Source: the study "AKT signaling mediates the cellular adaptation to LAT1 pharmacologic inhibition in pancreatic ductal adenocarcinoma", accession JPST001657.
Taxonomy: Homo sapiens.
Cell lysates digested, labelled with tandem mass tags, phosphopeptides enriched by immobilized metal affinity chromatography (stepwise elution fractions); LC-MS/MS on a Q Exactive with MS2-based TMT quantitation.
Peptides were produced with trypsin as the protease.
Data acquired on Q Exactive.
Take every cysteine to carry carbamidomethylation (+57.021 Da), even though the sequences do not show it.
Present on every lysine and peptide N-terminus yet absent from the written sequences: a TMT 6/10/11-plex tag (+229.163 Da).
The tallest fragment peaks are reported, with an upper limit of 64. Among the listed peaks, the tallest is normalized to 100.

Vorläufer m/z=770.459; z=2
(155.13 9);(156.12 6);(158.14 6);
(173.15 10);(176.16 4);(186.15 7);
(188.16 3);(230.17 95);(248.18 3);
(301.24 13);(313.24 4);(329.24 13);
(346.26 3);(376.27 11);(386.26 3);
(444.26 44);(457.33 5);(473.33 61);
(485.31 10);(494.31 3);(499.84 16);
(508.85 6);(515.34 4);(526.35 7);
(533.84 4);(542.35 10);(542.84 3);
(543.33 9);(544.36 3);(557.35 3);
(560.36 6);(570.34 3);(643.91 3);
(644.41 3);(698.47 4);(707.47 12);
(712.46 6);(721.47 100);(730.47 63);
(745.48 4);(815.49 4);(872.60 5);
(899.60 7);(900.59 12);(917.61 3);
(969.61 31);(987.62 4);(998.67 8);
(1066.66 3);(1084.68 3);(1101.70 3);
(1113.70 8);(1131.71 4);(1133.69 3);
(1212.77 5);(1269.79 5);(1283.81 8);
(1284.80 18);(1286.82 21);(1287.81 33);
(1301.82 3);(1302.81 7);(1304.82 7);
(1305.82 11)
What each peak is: tag ion at 230.17, a(1) at 301.24, b(1) at 329.24, y(1) at 376.27, b(2) at 444.26, int. VK at 457.33, y(2) at 473.33, b(5)-H3PO4^2 at 485.31, y(5)-H3PO4^2 at 499.84, a(3) at 515.34, b(6)-H3PO4^2 at 533.84, y(3)-H3PO4 at 542.35, b(3) at 543.33, y(6)-H3PO4^2 at 557.35, parent-H3PO4^2 at 721.47, a(4) at 872.60, y(4)-H3PO4 at 899.60, b(4) at 900.59, b(5)-H3PO4 at 969.61, y(5)-H3PO4 at 998.67, b(6)-H3PO4 at 1066.66, y(6)-H3PO4 at 1113.70
Leading candidate: VDVKS(+79.97)PK, 99%
Mods: phosphorylation on S5
Monoisotopic mass: 1538.9042 Da
Share of listed intensity explained: 59%
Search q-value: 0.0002
Protein's organism: Homo sapiens
Precursor neutral mass: 1538.903 Da